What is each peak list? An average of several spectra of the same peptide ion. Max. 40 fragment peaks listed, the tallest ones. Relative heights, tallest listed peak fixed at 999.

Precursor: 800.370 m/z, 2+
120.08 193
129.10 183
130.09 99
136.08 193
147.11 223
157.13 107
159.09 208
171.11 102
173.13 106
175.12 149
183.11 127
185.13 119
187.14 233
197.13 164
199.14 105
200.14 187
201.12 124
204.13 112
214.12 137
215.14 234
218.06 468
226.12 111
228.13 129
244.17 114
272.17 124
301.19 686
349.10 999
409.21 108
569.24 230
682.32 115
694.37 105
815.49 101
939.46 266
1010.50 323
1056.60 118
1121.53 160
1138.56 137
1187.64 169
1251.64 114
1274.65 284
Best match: C[+57.0215]GMLQAGSLLC[+57.0215]FDK
Assignment confidence: almost certain
Modifications: carbamidomethylation on C1 and carbamidomethylation on C11 | Calculated mass: 1598.7255 Da | Intensity explained: 50% | Cleavages seen: 9 of 13 | Protein match: Ketol-acid reductoisomerase (NADP(+)) (ilvC, P05793) | Organism: Escherichia coli | Order not shown by the fragments: C1-G2, G7-L9, F12-D13
Peak assignments:
F immonium 120.08
y_1-H2O 129.10
y_1-NH3 130.09
y_1 147.11
int SL-CO 173.13
int SL-H2O 183.11
int SL 201.12
b_2 218.06
b_3 349.10
y_3 409.21
y_4 569.24
y_5 682.32
y_8 939.46
y_9 1010.50
y_10-NH3 1121.53
y_10 1138.56
y_11 1251.64

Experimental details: The sample material stems from Escherichia coli. Dissociation method: HCD.